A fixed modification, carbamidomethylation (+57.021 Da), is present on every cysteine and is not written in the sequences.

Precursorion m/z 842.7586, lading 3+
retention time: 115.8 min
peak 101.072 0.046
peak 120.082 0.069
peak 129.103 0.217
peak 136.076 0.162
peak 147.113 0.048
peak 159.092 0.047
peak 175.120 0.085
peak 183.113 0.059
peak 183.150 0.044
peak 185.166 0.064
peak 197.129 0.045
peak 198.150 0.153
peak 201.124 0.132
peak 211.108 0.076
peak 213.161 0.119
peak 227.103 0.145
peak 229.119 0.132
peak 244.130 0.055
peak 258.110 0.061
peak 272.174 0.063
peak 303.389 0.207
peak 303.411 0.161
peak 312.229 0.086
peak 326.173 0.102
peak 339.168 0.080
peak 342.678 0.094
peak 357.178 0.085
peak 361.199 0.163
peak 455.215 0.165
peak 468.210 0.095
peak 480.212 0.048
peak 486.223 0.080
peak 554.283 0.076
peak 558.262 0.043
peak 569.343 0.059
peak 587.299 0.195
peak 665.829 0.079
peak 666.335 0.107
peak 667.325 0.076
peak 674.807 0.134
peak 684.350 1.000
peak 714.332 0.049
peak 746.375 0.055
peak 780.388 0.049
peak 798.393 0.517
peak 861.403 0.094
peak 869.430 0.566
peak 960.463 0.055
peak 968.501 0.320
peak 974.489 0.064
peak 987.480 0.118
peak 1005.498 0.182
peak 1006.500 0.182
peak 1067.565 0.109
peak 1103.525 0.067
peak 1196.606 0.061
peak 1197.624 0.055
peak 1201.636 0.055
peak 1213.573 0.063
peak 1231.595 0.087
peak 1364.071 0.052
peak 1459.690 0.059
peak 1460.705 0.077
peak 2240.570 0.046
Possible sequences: {"EVQELDKYPEVEVVANPPEWR": "confident"}
Mods: none | Chemical formula: C114H172N28O37 | Calculated mass: 2525.2438 Da | Precursor mass error: +4.0 ppm | Matched intensity: 73% | Bonds covered: 15 of 20 | Protein: Large ribosomal subunit protein mL49 (mRpL49, Q9VYI3) | Residues: 39-59 | Taxon: Drosophila melanogaster
Labelled peaks: 101.072 = imm(Q), 136.076 = imm(Y), 159.092 = imm(W), 175.120 = y1, 201.124 = a2, 211.108 = b2-H2O, 227.103 = int(PE), 229.119 = b2, 244.130 = int(DK), 258.110 = int(QE), 326.173 = int(PEV), 339.168 = b3-H2O, 342.678 = y5²⁺, 357.178 = b3, 361.199 = y2, 455.215 = int(PEVE), 468.210 = b4-H2O, 486.223 = b4, 554.283 = int(PEVEV), 587.299 = y4, 665.829 = b11²⁺, 666.335 = y5-H2O, 667.325 = y5-NH3, 684.350 = y5, 714.332 = b6, 780.388 = y6-H2O, 798.393 = y6, 869.430 = y7, 968.501 = y8, 987.480 = b8-H2O, 1005.498 = b8, 1006.500 = b8 iso1, 1067.565 = y9, 1196.606 = y10, 1213.573 = b10-H2O, 1231.595 = b10, 1459.690 = b12, 1460.705 = b12 iso1

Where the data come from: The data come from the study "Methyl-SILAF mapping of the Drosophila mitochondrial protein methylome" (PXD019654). Organism(s): Drosophila melanogaster. enzyme=trypsin. Precursor fragmentation: HCD.